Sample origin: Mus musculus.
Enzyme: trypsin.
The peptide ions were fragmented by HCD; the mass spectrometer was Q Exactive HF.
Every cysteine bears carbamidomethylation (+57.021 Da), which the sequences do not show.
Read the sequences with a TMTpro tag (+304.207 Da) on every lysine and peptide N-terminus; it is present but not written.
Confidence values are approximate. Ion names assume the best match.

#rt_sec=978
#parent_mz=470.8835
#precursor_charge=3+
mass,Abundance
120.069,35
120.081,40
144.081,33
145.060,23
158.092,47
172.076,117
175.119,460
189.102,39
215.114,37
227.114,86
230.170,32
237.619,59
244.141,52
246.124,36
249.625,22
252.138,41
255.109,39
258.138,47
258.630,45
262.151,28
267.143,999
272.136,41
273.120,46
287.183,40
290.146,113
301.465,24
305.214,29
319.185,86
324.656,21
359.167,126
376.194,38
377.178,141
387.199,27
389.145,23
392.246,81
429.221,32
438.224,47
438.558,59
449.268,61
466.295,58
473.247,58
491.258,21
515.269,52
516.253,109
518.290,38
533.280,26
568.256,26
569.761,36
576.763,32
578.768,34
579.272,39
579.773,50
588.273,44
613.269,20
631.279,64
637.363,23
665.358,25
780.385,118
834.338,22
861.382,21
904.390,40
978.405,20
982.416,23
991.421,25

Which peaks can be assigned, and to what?
175.119 = y1, 290.146 = y2, 533.280 = y4, 267.143 = y4++, 324.656 = y5++, 392.246 = b1, 449.268 = b2, 158.092 = y1-NH3, 272.136 = y2-H2O, 273.120 = y2-NH3, 429.221 = y3-NH3, 215.114 = y3-NH3++, 515.269 = y4-H2O, 516.253 = y4-NH3, 258.138 = y4-H2O++, 258.630 = y4-NH3++, 631.279 = y5-NH3, 518.290 = b3-H3PO4, 665.358 = b4-H3PO4, 780.385 = b5-H3PO4, 588.273 = a3, 438.224 = precursor-H3PO4+++, 244.141 = int. SR, 359.167 = int. DSR, 120.081 = imm(F), 305.214 = tag ion, 438.558 = precursor-H3PO4+++ iso1

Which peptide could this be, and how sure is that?
SGS[Phospho]FDSRDR
Conf.: very high, 99%

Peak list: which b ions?
b1 and b2.

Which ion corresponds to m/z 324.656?
m/z 324.656 is assigned as y5++, that is, the last 5 residues (DSRDR), charge 2+.